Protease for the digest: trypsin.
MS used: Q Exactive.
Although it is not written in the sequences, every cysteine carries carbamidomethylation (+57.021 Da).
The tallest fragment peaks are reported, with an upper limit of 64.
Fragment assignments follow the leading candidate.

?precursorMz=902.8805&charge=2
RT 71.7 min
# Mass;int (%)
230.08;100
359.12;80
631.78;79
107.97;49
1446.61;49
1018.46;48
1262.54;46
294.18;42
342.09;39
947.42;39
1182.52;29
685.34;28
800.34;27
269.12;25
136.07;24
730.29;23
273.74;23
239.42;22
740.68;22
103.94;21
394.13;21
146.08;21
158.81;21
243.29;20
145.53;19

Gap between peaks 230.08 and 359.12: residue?
The gap is 129.04, which matches glutamate (E), residue mass 129.04.

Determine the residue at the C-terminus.
Lysine, symbol K.

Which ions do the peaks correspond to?
- Imm-Y, 136.07
- b2+, 230.08
- y2+, 294.18
- b3-NH3+, 342.09
- b3+, 359.12
- y10++, 631.78
- y5+, 685.34
- y7+, 947.42
- y8+, 1018.46
- y10+, 1262.54
- y12+, 1446.61

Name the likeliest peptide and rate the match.
NDEPSPM(ox)AFDNNYFK
Probability correct: 0.99
Close rivals: none

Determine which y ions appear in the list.
y2, y5, y7, y8, y10 and y12.